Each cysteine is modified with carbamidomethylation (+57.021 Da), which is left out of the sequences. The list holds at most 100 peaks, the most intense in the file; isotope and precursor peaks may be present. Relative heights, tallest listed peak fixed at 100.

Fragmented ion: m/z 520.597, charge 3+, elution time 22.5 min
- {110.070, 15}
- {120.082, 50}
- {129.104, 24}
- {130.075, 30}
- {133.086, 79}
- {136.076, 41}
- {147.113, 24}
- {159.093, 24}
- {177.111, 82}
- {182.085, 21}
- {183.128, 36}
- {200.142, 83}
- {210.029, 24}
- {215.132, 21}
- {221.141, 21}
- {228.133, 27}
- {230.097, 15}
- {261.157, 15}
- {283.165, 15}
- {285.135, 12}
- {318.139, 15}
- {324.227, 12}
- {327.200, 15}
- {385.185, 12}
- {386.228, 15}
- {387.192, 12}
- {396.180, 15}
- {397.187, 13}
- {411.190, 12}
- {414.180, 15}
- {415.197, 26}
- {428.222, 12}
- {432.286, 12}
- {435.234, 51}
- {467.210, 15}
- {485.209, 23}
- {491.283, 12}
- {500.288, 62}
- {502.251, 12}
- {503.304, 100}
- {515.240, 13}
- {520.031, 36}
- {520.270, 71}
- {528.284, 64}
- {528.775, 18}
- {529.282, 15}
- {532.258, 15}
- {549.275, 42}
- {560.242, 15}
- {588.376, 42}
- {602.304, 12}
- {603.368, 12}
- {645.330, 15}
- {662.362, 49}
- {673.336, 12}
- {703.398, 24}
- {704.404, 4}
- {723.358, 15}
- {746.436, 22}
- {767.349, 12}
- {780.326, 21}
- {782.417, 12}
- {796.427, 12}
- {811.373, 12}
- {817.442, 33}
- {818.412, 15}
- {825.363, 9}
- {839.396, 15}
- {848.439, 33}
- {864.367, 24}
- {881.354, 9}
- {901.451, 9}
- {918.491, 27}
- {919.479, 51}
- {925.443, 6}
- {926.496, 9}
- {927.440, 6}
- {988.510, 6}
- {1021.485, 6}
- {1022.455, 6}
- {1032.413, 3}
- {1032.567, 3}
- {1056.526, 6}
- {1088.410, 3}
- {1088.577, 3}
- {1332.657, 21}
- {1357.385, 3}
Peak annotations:
435.23: y3+ +PYR
549.28: y4+ +N
662.36: y5+ +I
848.44: y6+ +W
919.48: y7+ +A
1056.53: y8+ +H
528.78: y8++
602.30: y9++ +F
1332.66: y10+ +E
723.36: y11++ +I
228.13: b2+ +NI
532.26: y4-NH3+
645.33: y5-NH3+
200.14: a2+
110.07: imm H
120.08: imm F
136.08: imm Y
159.09: imm W
529.28: y8++ iso1
Top candidate: NIEFHAWINPYR, probability 0.99
Modifications: none | Calculated monoisotopic mass: 1558.7681 Da | Residues whose order the peaks leave open: P10-R12

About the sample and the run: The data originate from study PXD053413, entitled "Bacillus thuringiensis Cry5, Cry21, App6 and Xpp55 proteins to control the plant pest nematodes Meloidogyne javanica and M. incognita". Source species: Bacillus thuringiensis. The proteins were cleaved with trypsin. Instrument | TripleTOF 6600.